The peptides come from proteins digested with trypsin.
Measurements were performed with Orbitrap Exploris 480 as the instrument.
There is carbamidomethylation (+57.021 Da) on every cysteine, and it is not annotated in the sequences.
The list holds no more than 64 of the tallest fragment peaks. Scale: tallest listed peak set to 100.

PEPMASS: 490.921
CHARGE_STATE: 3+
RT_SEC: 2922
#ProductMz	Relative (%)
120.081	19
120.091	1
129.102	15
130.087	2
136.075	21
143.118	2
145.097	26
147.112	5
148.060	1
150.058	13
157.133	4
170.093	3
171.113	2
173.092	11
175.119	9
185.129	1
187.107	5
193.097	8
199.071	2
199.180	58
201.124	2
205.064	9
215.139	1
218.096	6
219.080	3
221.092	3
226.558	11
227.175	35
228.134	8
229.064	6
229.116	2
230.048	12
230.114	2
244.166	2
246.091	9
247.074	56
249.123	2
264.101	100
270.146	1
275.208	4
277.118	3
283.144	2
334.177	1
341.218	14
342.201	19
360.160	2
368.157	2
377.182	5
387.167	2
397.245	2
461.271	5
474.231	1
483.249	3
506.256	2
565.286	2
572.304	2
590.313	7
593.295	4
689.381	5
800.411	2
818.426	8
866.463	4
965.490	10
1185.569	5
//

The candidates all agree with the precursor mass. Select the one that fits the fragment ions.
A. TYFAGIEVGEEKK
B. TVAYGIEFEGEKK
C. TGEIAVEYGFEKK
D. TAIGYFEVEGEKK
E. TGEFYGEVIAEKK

Answer: D, TAIGYFEVEGEKK.

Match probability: 0.99
Fragment matches:
120.081,Imm-F
129.102,y1-H2O
130.087,y1-NH3
136.075,Imm-Y
145.097,a2
147.112,y1
173.092,b2
275.208,y2
334.177,int IGY
368.157,int GYF
461.271,y4
483.249,y8²⁺
506.256,b5
572.304,y5-H2O
590.313,y5
593.295,y10²⁺
689.381,y6
800.411,y7-H2O
818.426,y7
965.490,y8
1185.569,y10